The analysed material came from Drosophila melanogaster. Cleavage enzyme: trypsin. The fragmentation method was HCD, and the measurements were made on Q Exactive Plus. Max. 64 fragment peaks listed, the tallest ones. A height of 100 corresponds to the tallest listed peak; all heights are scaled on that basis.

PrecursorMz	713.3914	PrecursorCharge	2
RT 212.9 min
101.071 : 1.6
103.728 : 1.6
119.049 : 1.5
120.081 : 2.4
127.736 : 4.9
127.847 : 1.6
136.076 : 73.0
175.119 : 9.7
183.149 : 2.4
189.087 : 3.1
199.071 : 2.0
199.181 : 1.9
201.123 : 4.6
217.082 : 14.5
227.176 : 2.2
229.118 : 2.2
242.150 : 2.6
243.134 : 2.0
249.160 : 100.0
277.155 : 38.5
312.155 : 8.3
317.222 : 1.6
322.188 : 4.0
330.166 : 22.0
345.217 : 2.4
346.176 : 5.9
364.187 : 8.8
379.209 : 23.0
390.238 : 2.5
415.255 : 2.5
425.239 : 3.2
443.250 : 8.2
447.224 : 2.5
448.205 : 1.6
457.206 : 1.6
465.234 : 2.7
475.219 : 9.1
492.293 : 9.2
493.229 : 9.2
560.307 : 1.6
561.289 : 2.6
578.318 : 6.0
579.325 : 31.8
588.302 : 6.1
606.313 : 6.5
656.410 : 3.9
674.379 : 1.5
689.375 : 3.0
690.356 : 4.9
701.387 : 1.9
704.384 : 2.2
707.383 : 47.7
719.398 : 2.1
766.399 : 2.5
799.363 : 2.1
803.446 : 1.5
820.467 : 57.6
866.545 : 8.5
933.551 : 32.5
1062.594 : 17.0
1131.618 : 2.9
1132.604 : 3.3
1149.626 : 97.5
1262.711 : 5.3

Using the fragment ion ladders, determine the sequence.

With m/z 713.3914 and charge 2+, the precursor has a neutral mass of 1424.768 Da.

y series, C-terminal end first, starting from the mass of water plus a proton (19.018):
y1 175.119: +156.101 = R
y2 322.188: +147.069 = F
y3 379.209: +57.021 = G
y4 492.293: +113.084 = L/I
y5 579.325: +87.032 = S
y6 707.383: +128.058 = Q
y7 820.467: +113.084 = L/I
y8 933.551: +113.084 = L/I
y9 1062.594: +129.043 = E
y10 1149.626: +87.032 = S
y11 1262.711: +113.085 = L/I
The whole peptide (MH+) lies 163.06 above the last y ion, matching Y

In the b series, reading runs from the N-terminus and begins at a proton (1.007):
b2 277.155: +276.148 = maybe L/I + Y; order not shown
b3 364.187: +87.032 = S
b4 493.229: +129.042 = E
b5 606.313: +113.084 = L/I
b6 719.398: +113.085 = L/I

Calculated mass 1424.766 Da; matched peptide YLSELLQSIGFR. The masses do not tell L from I, so that choice is not read from the ladders.

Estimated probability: 99%
Annotation: 101.07 [Imm-Q]; 120.08 [Imm-F]; 136.08 [Imm-Y]; 175.12 [y1]; 189.09 [SE-CO internal]; 199.07 [SE-H2O internal]; 199.18 [LL-CO internal]; 201.12 [LS internal]; 217.08 [SE internal]; 227.18 [LL internal]; 242.15 [LQ internal]; 243.13 [EL internal]; 249.16 [a2]; 277.16 [b2]; 312.16 [LSE-H2O internal]; 322.19 [y2]; 330.17 [LSE internal]; 346.18 [b3-H2O]; 364.19 [b3]; 379.21 [y3]; 443.25 [LSEL internal]; 465.23 [a4]; 475.22 [b4-H2O]; 492.29 [y4]; 493.23 [b4]; 578.32 [a5]; 579.33 [y5]; 588.30 [b5-H2O]; 606.31 [b5]; 689.38 [y6-H2O]; 690.36 [y6-NH3]; 701.39 [b6-H2O]; 704.38 [prec-H2O++]; 707.38 [y6]; 719.40 [b6]; 803.45 [y7-NH3]; 820.47 [y7]; 933.55 [y8]; 1062.59 [y9]; 1131.62 [y10-H2O]; 1132.60 [y10-NH3]; 1149.63 [y10]; 1262.71 [y11]